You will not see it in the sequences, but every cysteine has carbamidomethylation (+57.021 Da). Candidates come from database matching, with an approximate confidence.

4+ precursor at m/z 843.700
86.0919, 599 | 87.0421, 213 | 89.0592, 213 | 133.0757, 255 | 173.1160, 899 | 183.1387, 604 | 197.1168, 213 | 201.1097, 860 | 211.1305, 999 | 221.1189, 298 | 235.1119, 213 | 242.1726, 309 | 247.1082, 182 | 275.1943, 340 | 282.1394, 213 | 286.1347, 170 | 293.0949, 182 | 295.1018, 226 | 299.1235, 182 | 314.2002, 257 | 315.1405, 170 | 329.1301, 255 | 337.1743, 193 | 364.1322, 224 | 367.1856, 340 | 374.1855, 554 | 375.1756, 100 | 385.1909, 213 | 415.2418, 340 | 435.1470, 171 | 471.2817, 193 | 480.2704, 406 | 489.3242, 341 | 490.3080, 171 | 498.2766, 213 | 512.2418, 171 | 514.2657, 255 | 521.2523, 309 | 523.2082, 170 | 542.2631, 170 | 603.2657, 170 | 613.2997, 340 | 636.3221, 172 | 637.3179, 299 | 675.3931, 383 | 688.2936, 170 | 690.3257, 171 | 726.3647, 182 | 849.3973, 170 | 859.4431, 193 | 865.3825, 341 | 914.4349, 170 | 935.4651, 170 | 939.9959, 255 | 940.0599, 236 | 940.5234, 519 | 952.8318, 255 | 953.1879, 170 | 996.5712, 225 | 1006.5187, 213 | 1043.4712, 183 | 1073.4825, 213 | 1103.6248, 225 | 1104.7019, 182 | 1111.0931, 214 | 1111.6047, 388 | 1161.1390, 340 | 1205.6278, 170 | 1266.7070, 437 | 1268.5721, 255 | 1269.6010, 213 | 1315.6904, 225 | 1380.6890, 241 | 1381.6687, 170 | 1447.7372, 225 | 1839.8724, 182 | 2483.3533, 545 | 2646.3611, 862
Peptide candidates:
  SLITTPIYYVNDIPHIGHAYTTLIADTLKK	0.60
Measured neutral mass: 3370.771 Da
Peak assignments:
489.3242	y4
675.3931	y6 +AD
1266.7070	y11
939.9959	y17++
996.5712	y18++ +I
1111.0931	y20++ +ND
2483.3533	y22 +YV
2646.3611	y23 +Y
952.8318	y25+++ +PI
314.2002	b3 +SLI
1380.6890	b12
498.2766	b5-H2O

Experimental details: The sample: organism: Helicobacter pylori. Enzyme used for proteolysis: trypsin.